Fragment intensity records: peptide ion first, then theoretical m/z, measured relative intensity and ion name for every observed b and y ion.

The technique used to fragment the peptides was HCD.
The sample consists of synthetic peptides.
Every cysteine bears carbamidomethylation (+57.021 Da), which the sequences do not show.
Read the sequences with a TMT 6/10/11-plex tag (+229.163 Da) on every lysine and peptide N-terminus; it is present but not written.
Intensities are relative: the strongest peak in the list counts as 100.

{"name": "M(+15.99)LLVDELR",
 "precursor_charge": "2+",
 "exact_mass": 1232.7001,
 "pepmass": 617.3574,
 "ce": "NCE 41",
 "peakList": {"175.12": [66.0, "y1+"], "288.20": [100.0, "y2+"], "377.21": [8.0, "b1+"], "417.25": [66.0, "y3+"], "490.29": [8.0, "b2+"], "532.27": [5.0, "y4+"], "603.37": [7.0, "b3+"], "631.34": [8.0, "y5+"], "702.44": [2.0, "b4+"], "744.43": [11.0, "y6+"], "817.47": [6.0, "b5+"], "857.51": [19.0, "y7+"], "946.51": [3.0, "b6+"]}}

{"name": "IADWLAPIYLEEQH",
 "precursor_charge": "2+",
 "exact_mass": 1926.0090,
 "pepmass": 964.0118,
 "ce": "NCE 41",
 "peakList": {"156.08": [78.0, "y1+"], "284.14": [4.0, "y2+"], "343.25": [23.0, "b1+"], "413.18": [4.0, "y3+"], "414.29": [13.0, "b2+"], "529.32": [100.0, "b3+"], "542.22": [3.0, "y4+"], "655.30": [2.0, "y5+"], "715.40": [47.0, "b4+"], "828.48": [38.0, "b5+"], "899.52": [45.0, "b6+"], "996.57": [3.0, "b7+"], "1109.66": [6.0, "b8+"], "1272.72": [1.0, "b9+"]}}

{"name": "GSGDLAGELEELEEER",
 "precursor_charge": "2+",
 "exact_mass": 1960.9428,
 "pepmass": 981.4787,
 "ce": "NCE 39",
 "peakList": {"175.12": [51.0, "y1+"], "287.19": [15.0, "b1+"], "304.16": [48.0, "y2+"], "374.22": [11.0, "b2+"], "431.25": [7.0, "b3+"], "433.20": [22.0, "y3+"], "546.27": [100.0, "b4+"], "562.25": [7.0, "y4+"], "659.36": [22.0, "b5+"], "675.33": [21.0, "y5+"], "730.39": [24.0, "b6+"], "787.41": [13.0, "b7+"], "804.37": [14.0, "y6+"], "916.46": [33.0, "b8+"], "933.42": [5.0, "y7+"], "1029.54": [9.0, "b9+"], "1046.50": [12.0, "y8+"], "1158.58": [11.0, "b10+"], "1175.54": [3.0, "y9+"], "1232.56": [11.0, "y10+"], "1287.63": [11.0, "b11+"], "1303.60": [10.0, "y11+"], "1400.71": [3.0, "b12+"], "1416.69": [25.0, "y12+"], "1529.75": [3.0, "b13+"], "1531.71": [2.0, "y13+"], "1588.73": [2.0, "y14+"], "1658.80": [2.0, "b14+"], "1675.77": [1.0, "y15+"], "1787.84": [3.0, "b15+"]}}

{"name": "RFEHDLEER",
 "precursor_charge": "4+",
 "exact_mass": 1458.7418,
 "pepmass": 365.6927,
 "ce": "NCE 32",
 "peakList": {"175.12": [31.0, "y1+"], "193.64": [4.0, "b1++"], "267.15": [23.0, "b4+++"], "273.65": [1.0, "y4++"], "304.16": [48.0, "y2+"], "305.49": [28.0, "b5+++"], "331.69": [52.0, "b3++"], "343.19": [1.0, "b6+++"], "400.22": [56.0, "b4++"], "433.20": [53.0, "y3+"], "457.74": [100.0, "b5++"], "514.28": [3.0, "b6++"], "546.29": [12.0, "y4+"], "643.32": [1.0, "b8++"], "661.32": [4.0, "y5+"]}}